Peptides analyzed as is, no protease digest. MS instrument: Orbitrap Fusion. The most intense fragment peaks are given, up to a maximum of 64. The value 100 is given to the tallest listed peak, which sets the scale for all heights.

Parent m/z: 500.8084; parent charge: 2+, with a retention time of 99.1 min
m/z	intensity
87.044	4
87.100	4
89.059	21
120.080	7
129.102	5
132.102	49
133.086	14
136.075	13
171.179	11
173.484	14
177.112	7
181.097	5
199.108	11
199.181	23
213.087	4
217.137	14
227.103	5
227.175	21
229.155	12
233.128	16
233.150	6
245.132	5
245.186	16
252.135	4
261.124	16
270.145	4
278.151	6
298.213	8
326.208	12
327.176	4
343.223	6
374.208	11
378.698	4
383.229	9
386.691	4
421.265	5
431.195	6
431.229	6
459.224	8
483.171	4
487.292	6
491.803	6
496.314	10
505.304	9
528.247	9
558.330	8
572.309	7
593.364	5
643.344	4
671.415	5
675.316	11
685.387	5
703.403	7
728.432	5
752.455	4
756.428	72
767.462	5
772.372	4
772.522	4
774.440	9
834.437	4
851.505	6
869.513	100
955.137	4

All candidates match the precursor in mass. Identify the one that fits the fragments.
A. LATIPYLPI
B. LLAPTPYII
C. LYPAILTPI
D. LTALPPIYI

Answer: B
Number of matched b and y ions: 5 for A, 11 for B, 6 for C and 5 for D.

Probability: 99%
Fragment assignments: [(132.10, "y1 +I"), (245.19, "y2 +I"), (505.30, "y4 +PY"), (703.40, "y6 +PT"), (774.44, "y7 +A"), (227.18, "b2 +LL"), (298.21, "b3 +A"), (496.31, "b5 +PT"), (593.36, "b6 +P"), (756.43, "b7 +Y"), (869.51, "b8 +I"), (487.29, "y4-H2O"), (685.39, "y6-H2O"), (851.51, "b8-H2O"), (199.18, "a2"), (728.43, "a7"), (491.80, "parent-H2O^2+"), (181.10, "int. PT-H2O"), (199.11, "int. PT"), (233.13, "int. PY-CO"), (252.14, "int. APT-H2O"), (261.12, "int. PY"), (270.15, "int. APT"), (374.21, "int. PYI"), (383.23, "int. LAPT"), (459.22, "int. PTPY"), (572.31, "int. PTPYI"), (136.08, "immonium Y")]